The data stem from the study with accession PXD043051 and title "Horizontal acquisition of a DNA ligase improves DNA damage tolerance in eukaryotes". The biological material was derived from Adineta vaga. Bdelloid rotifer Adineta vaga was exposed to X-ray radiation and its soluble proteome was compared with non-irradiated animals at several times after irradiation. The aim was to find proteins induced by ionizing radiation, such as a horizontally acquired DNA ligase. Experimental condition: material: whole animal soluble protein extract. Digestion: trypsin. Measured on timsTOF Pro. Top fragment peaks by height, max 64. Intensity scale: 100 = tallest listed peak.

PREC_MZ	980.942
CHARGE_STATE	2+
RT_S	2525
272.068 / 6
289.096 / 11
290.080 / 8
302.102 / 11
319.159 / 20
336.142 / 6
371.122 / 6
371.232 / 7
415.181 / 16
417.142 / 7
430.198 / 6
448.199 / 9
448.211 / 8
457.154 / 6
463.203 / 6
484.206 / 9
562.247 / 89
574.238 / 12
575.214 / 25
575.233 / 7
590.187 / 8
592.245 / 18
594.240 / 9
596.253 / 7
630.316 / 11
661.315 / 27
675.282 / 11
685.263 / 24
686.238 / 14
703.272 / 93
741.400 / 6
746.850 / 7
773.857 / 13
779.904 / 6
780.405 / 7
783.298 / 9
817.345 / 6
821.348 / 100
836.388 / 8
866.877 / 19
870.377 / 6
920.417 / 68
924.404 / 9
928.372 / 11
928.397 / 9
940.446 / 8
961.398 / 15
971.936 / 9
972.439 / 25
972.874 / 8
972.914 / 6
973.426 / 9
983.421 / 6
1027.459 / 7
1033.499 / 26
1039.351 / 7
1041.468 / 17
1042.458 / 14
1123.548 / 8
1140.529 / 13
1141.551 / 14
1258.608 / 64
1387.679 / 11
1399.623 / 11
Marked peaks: {"y3+ +DGK": 319.159, "y4+ +E": 448.199, "y5+ +N": 562.247, "y6+ +V": 661.315, "y7+ +C(+57.02)": 821.348, "y8+ +V": 920.417, "y9+ +I": 1033.499, "y11+ +PQ": 1258.608, "y13++ +C(+57.02)Q": 773.857, "y15++ +GE": 866.877, "y16++ +D": 924.404, "b4+": 415.181, "b5+ +C(+57.02)": 575.214, "b6+ +Q": 703.272, "b8+ +PQ": 928.372, "b9+ +I": 1041.468, "b10+ +V": 1140.529, "b12+ +C(+57.02)V": 1399.623, "y4-H2O+": 430.198, "b6-H2O+": 685.263, "b6-NH3+": 686.238, "b7-NH3+": 783.298, "p-H2O++": 971.936, "p-NH3++": 972.439, "int(EC(+57.02)-H2O)": 272.068, "int(C(+57.02)Q)": 289.096, "int(EC(+57.02))": 290.080}
Putative peptide: IDGEC(+57.02)QPQIVC(+57.02)VNEDGK, very high
PTMs: carbamidomethylation on C5 and carbamidomethylation on C11; Molecular formula: C79H129N23O31S2; Bond coverage: 12 of 16; Observed mass: 1959.869 Da